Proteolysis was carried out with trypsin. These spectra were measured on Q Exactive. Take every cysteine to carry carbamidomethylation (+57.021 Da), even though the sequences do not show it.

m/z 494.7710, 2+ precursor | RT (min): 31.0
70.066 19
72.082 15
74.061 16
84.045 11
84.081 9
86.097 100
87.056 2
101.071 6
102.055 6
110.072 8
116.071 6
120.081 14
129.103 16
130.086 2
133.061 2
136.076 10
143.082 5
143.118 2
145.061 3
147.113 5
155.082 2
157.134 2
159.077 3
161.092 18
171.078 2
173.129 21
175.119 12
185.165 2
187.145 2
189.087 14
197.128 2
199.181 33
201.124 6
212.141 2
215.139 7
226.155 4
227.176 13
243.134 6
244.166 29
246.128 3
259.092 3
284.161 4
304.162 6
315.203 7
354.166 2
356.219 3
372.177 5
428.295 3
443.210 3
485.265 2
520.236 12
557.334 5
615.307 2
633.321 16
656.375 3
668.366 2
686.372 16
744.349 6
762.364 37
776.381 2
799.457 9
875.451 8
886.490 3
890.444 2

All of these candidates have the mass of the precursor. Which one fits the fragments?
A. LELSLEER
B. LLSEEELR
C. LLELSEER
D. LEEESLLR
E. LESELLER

Answer: C
Count of matched b and y ions: 6 for A, 4 for B, 8 for C, 4 for D and 4 for E.

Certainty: very high, 99%
Fragment matches:
175.119,y1
304.162,y2
520.236,y4
633.321,y5
762.364,y6
875.451,y7
227.176,b2
356.219,b3
615.307,y5-H2O
744.349,y6-H2O
199.181,a2
173.129,internal LS-CO
201.124,internal LS
215.139,internal LE-CO
243.134,internal LE
259.092,internal EE
84.045,Imm-E-H2O
86.097,Imm-L/I
102.055,Imm-E